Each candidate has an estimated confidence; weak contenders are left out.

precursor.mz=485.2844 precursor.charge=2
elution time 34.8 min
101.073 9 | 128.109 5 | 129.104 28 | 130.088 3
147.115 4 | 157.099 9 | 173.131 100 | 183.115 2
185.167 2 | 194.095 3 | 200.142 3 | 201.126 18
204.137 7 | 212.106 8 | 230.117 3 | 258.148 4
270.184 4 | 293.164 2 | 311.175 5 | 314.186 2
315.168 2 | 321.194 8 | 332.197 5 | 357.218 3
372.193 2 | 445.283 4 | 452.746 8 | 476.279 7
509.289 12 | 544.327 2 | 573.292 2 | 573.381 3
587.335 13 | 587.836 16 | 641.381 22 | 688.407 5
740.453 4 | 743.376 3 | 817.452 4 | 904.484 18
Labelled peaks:
m/z 544.327: y5
m/z 641.381: y6
m/z 321.194: y6^2
m/z 740.453: y7
m/z 230.117: b2
m/z 314.186: y3-17
m/z 212.106: b2-18
m/z 311.175: b3-18
m/z 101.073: a1
m/z 476.279: p-18^2
Putative peptide: QTVPNVVGR
Probability: 90%
Runners-up: none found
Molecular formula: C41H72N14O13; Theoretical neutral mass: 968.5403 Da; Bond coverage: 3 of 8; Neutral mass: 968.554 Da

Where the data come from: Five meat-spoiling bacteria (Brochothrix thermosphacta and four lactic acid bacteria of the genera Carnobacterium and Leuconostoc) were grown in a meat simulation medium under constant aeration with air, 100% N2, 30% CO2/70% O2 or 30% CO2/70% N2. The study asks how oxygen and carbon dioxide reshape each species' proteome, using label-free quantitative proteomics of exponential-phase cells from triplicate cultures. Recorded for this sample: material: bacterial cells; medium: meat simulation medium; time: exponential growth phase. Enzyme used for proteolysis: trypsin. The instrument in this experiment was Q Exactive HF-X; ions were fragmented by HCD.